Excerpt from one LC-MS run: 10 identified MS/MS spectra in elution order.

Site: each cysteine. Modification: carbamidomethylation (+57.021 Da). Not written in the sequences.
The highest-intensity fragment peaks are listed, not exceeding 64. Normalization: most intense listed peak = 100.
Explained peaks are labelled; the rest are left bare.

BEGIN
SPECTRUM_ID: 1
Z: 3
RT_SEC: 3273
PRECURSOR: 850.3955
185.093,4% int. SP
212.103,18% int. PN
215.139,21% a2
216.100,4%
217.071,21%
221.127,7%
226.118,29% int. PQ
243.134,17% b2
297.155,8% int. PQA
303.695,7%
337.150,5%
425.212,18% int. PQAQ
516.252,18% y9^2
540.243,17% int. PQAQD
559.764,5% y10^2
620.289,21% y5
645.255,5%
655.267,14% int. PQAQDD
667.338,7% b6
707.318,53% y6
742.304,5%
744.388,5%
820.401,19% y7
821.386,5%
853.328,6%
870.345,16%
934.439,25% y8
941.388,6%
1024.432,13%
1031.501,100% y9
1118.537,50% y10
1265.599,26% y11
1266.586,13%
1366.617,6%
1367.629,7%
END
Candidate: IEPQAQDDSQATFSPNISSQEEK (probable)
Chemical formula: C106H165N29O44
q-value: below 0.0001
Order not shown by the fragments: I1-E2, P3-Q6, D7-T12, S19-K23

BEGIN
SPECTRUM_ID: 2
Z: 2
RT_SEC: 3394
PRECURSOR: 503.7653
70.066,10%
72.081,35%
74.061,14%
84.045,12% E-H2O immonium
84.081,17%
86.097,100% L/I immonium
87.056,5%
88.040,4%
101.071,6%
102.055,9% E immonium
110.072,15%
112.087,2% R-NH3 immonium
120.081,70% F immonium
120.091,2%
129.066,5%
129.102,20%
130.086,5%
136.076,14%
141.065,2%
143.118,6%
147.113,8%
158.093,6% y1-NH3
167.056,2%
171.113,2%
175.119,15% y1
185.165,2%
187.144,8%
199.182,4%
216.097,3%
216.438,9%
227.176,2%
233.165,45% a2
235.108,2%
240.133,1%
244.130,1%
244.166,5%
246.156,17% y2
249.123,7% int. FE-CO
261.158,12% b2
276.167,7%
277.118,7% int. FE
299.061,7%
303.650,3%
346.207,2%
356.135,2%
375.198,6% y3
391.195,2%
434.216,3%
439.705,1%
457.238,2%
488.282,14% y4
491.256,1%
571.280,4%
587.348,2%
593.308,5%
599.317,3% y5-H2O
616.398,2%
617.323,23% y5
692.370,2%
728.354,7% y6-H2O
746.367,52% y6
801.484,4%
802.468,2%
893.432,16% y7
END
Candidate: LFEELEAR (secure)
Chemical formula: C45H71N11O15
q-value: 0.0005
Order not shown by the fragments: none
Probable co-eluting peptide: HGIEGVVVIGGDGSYHGAMR/4 at m/z 503.50, with y4 434.216, y5 571.280, b6 593.308, b7 692.370

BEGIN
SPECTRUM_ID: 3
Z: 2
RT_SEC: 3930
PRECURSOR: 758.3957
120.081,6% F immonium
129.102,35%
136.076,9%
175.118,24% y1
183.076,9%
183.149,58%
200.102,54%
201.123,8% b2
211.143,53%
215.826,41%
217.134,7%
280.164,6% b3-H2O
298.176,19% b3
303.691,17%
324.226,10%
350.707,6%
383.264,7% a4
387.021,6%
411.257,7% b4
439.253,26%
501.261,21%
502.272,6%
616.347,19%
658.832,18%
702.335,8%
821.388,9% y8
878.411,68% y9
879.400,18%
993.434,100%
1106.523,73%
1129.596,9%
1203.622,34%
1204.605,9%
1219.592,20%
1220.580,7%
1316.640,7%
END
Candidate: ISPLLNGGGQEAGFR (probable)
Chemical formula: C66H106N20O21
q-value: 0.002
Order not shown by the fragments: I1-S2, L5-N6, G8-F14

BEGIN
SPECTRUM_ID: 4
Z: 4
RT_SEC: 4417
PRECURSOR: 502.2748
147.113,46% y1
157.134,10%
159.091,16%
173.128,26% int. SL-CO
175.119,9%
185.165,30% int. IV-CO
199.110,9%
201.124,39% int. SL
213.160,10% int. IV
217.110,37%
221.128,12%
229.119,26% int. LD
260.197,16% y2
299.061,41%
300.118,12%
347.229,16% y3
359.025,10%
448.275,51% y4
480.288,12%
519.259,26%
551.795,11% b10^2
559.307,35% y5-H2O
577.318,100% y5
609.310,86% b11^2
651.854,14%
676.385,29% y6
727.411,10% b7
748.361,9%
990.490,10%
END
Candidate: AGVKDKQFLDDIVETSLK (secure)
Chemical formula: C89H148N22O30
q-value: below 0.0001
Order not shown by the fragments: A1-Q7, F8-D10

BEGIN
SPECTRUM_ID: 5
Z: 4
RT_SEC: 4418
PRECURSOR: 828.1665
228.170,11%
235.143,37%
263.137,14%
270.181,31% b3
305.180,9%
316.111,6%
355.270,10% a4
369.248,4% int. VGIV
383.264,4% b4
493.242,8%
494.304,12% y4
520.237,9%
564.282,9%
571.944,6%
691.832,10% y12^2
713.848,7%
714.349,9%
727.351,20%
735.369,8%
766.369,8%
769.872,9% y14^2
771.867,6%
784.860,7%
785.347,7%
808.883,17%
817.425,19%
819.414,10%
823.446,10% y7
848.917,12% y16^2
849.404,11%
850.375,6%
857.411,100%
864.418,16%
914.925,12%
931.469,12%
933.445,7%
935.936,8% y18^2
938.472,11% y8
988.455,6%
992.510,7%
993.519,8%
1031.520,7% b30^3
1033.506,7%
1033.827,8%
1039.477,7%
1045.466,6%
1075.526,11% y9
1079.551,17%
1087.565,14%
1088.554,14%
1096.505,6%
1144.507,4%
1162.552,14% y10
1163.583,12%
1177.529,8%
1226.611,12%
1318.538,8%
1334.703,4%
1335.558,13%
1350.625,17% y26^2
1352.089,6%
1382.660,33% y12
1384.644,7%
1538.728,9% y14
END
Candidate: IVGIVKPQEGTTSESSSAGVGYSHDLTDYLAK (probable)
Chemical formula: C144H229N37O52
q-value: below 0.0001
Order not shown by the fragments: I1-G3, V5-K6, P7-E14, S17-A18, G19-V20, G21-Y22, L26-D28, Y29-L30, A31-K32

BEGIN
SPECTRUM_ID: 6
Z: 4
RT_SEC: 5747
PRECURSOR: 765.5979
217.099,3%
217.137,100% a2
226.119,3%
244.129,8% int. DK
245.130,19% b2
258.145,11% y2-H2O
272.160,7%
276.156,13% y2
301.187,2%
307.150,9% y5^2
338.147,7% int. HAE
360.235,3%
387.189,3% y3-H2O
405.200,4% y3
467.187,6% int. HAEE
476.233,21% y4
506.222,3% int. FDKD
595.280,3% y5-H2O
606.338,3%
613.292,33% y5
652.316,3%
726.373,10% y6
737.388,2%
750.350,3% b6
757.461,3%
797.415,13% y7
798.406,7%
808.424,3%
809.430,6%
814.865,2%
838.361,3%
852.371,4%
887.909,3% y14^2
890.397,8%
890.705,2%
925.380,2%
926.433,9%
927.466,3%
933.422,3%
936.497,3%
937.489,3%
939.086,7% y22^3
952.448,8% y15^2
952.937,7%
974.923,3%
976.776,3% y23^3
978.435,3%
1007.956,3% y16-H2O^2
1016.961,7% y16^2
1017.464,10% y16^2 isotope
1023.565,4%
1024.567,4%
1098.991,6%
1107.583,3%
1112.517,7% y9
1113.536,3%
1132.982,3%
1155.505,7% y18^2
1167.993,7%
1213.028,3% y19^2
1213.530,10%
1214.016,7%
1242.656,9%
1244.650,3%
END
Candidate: MIFDKDNYEEYDREVWEAIHAEEK (secure)
Chemical formula: C136H195N33O46S
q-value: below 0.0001
Order not shown by the fragments: F3-K5, N7-Y8, Y11-V15, W16-E17, E23-K24

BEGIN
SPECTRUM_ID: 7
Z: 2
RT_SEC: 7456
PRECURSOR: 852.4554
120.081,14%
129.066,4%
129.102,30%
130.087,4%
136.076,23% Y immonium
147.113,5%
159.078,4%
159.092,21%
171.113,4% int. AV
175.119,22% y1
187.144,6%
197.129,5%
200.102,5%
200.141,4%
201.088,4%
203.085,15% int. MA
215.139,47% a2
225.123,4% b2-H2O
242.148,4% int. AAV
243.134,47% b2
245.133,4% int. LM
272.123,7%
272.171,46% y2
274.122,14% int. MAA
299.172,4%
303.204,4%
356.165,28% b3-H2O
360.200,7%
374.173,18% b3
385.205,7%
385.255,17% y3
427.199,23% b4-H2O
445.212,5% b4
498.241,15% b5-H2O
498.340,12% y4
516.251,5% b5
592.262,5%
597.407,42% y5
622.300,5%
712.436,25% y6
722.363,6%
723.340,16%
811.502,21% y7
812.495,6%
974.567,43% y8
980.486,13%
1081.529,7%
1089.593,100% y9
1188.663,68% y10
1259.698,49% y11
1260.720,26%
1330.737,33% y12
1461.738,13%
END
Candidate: ELMAAVDYVDVLIPR (secure)
Chemical formula: C77H126N18O23S
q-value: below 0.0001
Order not shown by the fragments: E1-L2

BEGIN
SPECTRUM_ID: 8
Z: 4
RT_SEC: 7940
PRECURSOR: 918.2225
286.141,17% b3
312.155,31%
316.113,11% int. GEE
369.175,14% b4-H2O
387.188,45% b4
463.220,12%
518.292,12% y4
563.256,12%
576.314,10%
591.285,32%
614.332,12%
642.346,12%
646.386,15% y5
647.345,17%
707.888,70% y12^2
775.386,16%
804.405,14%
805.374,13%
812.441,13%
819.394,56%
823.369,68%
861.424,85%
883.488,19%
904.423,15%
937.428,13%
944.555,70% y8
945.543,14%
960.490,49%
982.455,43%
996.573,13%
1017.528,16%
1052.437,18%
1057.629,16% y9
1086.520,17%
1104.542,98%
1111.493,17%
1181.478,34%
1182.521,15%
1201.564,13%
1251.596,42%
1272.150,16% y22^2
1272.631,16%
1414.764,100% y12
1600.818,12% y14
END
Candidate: AVDTLGEEAAAVFDAHLM(+15.99)VLADPEMIGQIKETIR (probable)
Chemical formula: C160H261N41O53S2
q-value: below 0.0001
Order not shown by the fragments: A1-D3, L5-V12, F13-L20, A21-D22, P23-M25, G27-I29, E31-R34
Probable co-eluting peptide: IVDGYQVELPDSWFGSVGNVWETR/3 at m/z 918.44, with y4 591.285, y7 861.424, y8 960.490, b9 1017.528, y10 1104.542

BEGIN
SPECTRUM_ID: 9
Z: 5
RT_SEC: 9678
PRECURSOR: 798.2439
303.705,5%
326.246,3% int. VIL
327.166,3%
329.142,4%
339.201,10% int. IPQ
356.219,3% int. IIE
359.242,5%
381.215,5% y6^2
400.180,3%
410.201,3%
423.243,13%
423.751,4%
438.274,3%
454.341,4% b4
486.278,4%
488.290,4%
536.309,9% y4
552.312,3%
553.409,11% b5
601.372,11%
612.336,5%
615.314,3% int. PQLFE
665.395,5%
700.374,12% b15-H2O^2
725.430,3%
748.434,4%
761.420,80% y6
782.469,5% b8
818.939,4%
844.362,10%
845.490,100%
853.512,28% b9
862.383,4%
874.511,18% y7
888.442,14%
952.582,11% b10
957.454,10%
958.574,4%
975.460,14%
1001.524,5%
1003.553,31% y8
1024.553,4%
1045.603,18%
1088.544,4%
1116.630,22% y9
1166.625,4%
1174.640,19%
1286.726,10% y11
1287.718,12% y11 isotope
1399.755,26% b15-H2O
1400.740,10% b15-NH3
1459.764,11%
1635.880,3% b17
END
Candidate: KVILVGDGAVGSSYAFALVNQGIAQELGIIEIPQLFEK (probable)
Chemical formula: C184H296N44O54
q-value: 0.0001
Order not shown by the fragments: K1-L4, G6-G8, G11-A17, L18-L27, G28-I29, P33-Q34, L35-K38
Probable co-eluting peptide: AATTTDSDVIITEVGGTVGDIESLPFLEALR/4 at m/z 798.41, with y3 359.242, y5 601.372, y6 748.434, y7 845.490, b9 862.383, y8 958.574, b10 975.460, y9 1045.603, b11 1088.544

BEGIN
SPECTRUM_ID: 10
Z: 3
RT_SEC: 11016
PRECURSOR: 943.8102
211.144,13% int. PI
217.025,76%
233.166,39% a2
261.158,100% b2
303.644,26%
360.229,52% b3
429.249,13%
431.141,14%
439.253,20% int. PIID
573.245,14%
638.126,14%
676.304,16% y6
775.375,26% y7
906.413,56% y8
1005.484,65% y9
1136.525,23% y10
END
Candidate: LFVLSPIIDAFFDNTMVMVDDEAVK (probable)
Chemical formula: C130H201N27O39S2
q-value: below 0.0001
Order not shown by the fragments: L1-F2, L4-T15, D20-K25

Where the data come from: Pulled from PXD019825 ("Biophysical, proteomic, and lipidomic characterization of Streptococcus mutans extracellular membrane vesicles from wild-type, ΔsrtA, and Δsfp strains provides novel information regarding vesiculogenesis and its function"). This sample is of Streptococcus mutans serotype C origin. Recorded for this sample: material: cytoplasmic membrane; medium: Terleckyj defined medium; genotype: srtA deletion. Enzyme used for proteolysis: trypsin. Run on Q Exactive HF.